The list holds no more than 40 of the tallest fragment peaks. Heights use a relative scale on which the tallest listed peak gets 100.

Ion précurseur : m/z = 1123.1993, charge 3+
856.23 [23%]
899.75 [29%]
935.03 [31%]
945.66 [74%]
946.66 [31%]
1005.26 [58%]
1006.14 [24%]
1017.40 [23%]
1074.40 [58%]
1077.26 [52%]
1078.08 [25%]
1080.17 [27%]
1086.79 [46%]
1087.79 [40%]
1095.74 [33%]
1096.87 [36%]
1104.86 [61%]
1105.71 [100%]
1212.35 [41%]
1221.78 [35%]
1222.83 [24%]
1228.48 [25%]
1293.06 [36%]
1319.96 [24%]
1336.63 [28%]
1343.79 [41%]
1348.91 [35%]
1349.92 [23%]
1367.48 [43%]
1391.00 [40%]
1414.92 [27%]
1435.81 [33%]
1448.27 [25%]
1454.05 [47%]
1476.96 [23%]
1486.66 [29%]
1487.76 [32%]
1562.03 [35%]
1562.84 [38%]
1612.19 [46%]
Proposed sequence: FNLSPLSYDALDYASGFASDQC[+57.0215]PEGFVAVVK
Confidence: fairly high, 90%
Modifications: carbamidomethylation on C22; Chemical formula: C153H223N35O49S; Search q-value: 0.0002; Protein: Splicing factor 3B subunit 3 (CHLRE_08g372800v5, A0A2K3DHC5); Residues: 723-753; Organism: Chlamydomonas reinhardtii; Observed mass: 3366.576 Da; Residues the ladder does not order: F1-S4, P5-L11, G16-A18, S19-Q21, P23-V27, A28-V29, V30-K31
Ion assignments:
856.23 [23%] y16++
899.75 [29%] y17++
935.03 [31%] y18++
945.66 [74%] y9+
946.66 [31%] y9+ isotope
1005.26 [58%] none
1006.14 [24%] none
1017.40 [23%] none
1074.40 [58%] y20++
1077.26 [52%] none
1078.08 [25%] none
1080.17 [27%] none
1086.79 [46%] none
1087.79 [40%] none
1095.74 [33%] none
1096.87 [36%] none
1104.86 [61%] none
1105.71 [100%] y10+
1212.35 [41%] b22++
1221.78 [35%] b11+
1222.83 [24%] b11+ isotope
1228.48 [25%] none
1293.06 [36%] none
1319.96 [24%] none
1336.63 [28%] b12+
1343.79 [41%] none
1348.91 [35%] y25++ or y12+
1349.92 [23%] none
1367.48 [43%] none
1391.00 [40%] none
1414.92 [27%] none
1435.81 [33%] y13+
1448.27 [25%] none
1454.05 [47%] y27++
1476.96 [23%] b27++
1486.66 [29%] none
1487.76 [32%] none
1562.03 [35%] b29++
1562.84 [38%] none
1612.19 [46%] none

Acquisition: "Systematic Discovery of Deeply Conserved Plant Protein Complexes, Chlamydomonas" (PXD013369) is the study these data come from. The sample was obtained from Chlamydomonas reinhardtii. Native lysis (liquid N2 grinding, freeze-thaw, NP40 buffer, sonication) or CelLytic PN nuclear extraction; SEC (BioSep-SEC-s4000) or mixed-bed ion exchange (PolyWAX-PolyWAX-PolyCAT); trypsin digestion (SP3 or in solution); C18 desalting; 75 min topspeed CID LC-MS/MS on Orbitrap Fusion or Fusion Lumos. The sample: run type: fraction series; strain: UTEX 2337 (cell wall-less); material: whole cells; extract: nuclear extract (CelLytic PN kit); method: size exclusion fractionation (BioSep-SEC-s4000), Orbitrap Fusion; fraction: 27. Peptides were generated by digestion with trypsin. Fragment masses are of low resolution, good to about 0.5 m/z.